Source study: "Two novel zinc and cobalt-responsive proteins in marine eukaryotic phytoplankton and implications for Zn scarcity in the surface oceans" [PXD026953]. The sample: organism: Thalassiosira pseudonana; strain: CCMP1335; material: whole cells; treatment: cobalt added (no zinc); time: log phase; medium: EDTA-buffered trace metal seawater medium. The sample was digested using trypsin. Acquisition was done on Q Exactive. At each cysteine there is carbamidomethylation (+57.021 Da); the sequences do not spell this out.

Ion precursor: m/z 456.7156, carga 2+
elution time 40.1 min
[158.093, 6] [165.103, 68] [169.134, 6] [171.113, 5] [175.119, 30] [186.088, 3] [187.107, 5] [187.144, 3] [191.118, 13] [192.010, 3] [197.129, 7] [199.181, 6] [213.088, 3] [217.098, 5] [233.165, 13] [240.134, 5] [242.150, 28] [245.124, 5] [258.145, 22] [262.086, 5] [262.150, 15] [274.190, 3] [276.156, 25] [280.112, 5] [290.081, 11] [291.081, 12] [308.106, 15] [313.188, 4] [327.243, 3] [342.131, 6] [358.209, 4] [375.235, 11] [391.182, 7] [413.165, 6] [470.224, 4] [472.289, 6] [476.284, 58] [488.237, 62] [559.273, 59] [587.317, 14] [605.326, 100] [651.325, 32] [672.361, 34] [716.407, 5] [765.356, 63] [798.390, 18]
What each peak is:
- 175.119: y1+ +R
- 262.150: y2+ +S
- 375.235: y3+ +L
- 476.284: y4+ +T
- 605.326: y5+ +E
- 765.356: y6+ +C
- 308.106: b2+ +FC
- 158.093: y1-NH3+
- 245.124: y2-NH3+
- 358.209: y3-NH3+
- 587.317: y5-H2O+
- 280.112: a2+
ID: FCETLSR (0.99)
Modified residues: only the fixed ones | Monoisotopic mass: 911.4171 Da | Share of listed intensity explained: 40% | From protein: DUF7495 domain-containing protein (THAPS_7256, B5YNS5) | Protein positions: 939-945 | Measured neutral mass: 911.417 Da | Order not fixed by the main ion series: none